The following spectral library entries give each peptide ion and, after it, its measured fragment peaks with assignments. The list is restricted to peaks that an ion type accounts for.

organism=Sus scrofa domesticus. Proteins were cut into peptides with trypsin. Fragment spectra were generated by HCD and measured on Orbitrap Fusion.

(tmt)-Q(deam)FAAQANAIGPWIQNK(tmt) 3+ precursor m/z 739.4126
<pre>
x 101.07 i 64 label imm(Q)
x 120.08 i 208 label imm(F)
x 159.09 i 156 label imm(W)
x 230.17 i 999 label tag ion
x 341.16 i 158 label int GPW
x 359.21 i 72 label b(1)+
x 376.28 i 979 label y(1)+
x 490.32 i 328 label y(2)+
x 577.32 i 273 label b(3)+
x 601.35 i 124 label y(3)-NH3+
x 618.38 i 477 label y(3)+
x 648.36 i 237 label b(4)+
x 731.46 i 205 label y(4)+
x 776.42 i 239 label b(5)+
x 847.46 i 139 label b(6)+
x 961.49 i 227 label b(7)+
x 1014.59 i 108 label y(6)+
x 1032.53 i 213 label b(8)+
x 1071.61 i 154 label y(7)+
</pre>
Assignment confidence: almost certain, 99%

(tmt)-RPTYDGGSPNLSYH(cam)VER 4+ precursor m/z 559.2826
<pre>
x 110.07 i 676 label imm(H)
x 136.08 i 584 label imm(Y)
x 158.09 i 74 label y(1)-NH3+
x 175.12 i 713 label y(1)+
x 230.17 i 745 label tag ion
x 299.16 i 349 label y(4)++
x 304.16 i 204 label y(2)+
x 403.23 i 373 label y(3)+
x 424.21 i 82 label y(6)++
x 431.73 i 415 label b(5)++
x 445.18 i 99 label int SYH(cam)
x 488.76 i 235 label b(7)++
x 523.27 i 388 label b(8)-H2O++
x 532.27 i 999 label b(8)++
x 567.34 i 97 label b(3)-NH3+
x 577.78 i 132 label y(9)-NH3++
x 580.28 i 87 label y(4)-NH3+
x 580.80 i 91 label b(9)++
x 597.31 i 454 label y(4)+
x 637.82 i 847 label b(10)++
x 694.36 i 82 label b(11)++
x 728.87 i 92 label b(12)-H2O++
x 729.37 i 98 label b(12)-NH3++
x 737.88 i 116 label b(12)++
x 760.37 i 329 label y(5)+
x 847.40 i 364 label y(6)+
x 960.49 i 77 label y(7)+
x 976.50 i 84 label b(7)+
x 1035.54 i 80 label a(8)+
x 1063.54 i 115 label b(8)+
x 1274.63 i 67 label b(10)+
</pre>
Assignment confidence: highly likely, 90%

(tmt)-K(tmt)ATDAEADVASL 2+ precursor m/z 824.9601
<pre>
x 132.10 i 15 label y(1)+
x 159.08 i 10 label int AS
x 201.12 i 11 label y(2)-H2O+
x 219.13 i 37 label y(2)+
x 230.17 i 160 label tag ion
x 537.81 i 104 label b(6)++
x 573.33 i 59 label b(7)++
x 587.43 i 17 label b(1)+
x 621.84 i 37 label b(8)-H2O++
x 630.84 i 999 label b(8)++
x 680.38 i 150 label b(9)++
x 715.90 i 79 label b(10)++
x 750.41 i 19 label b(11)-H2O++
x 759.41 i 11 label b(11)++
x 759.91 i 17 label b(11)++ isotope
x 874.54 i 30 label b(4)+
x 1074.62 i 19 label b(6)+
x 1145.66 i 14 label b(7)+
x 1260.68 i 53 label b(8)+
</pre>
Assignment confidence: almost certain, 99%

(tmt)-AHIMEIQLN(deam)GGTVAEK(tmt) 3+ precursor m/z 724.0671
<pre>
x 101.07 i 54 label imm(Q)
x 102.05 i 54 label imm(E)
x 104.05 i 52 label imm(M)
x 110.07 i 152 label imm(H)
x 230.17 i 999 label tag ion
x 276.18 i 176 label b(3)++
x 301.21 i 84 label b(1)+
x 341.70 i 143 label b(4)++
x 376.28 i 632 label y(1)+
x 406.22 i 685 label b(5)++
x 438.27 i 449 label b(2)+
x 462.76 i 87 label b(6)++
x 505.32 i 203 label y(2)+
x 523.35 i 60 label a(3)+
x 526.79 i 65 label b(7)++
x 551.35 i 340 label b(3)+
x 574.82 i 66 label b(8)-NH3++
x 576.35 i 440 label y(3)+
x 675.42 i 134 label y(4)+
x 682.39 i 159 label b(4)+
x 801.43 i 84 label y(13)-H2O++
x 811.43 i 466 label b(5)+
x 833.49 i 84 label y(6)+
x 890.51 i 138 label y(7)+
x 924.52 i 127 label b(6)+
x 1005.54 i 205 label y(8)+
x 1052.58 i 85 label b(7)+
x 1118.62 i 85 label y(9)+
</pre>
Assignment confidence: almost certain, 99%